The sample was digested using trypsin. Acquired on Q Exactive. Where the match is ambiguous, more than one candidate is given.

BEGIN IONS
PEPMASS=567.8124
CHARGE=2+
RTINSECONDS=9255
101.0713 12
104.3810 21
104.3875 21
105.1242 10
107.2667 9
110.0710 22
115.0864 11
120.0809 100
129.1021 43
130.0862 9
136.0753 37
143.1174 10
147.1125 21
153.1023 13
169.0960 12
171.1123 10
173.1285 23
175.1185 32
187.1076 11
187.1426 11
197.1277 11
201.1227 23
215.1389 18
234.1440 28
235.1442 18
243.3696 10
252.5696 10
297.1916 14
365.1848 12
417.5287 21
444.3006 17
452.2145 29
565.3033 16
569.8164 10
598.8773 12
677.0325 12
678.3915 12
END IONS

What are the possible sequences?
AGLTNLISMSK, probability 0.99

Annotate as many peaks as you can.
a(2) 101.0713
y(1)-H2O 129.1021
y(1)-NH3 130.0862
y(1) 147.1125
y(2) 234.1440
y(3) 365.1848
y(4) 452.2145
y(5) 565.3033
y(6) 678.3915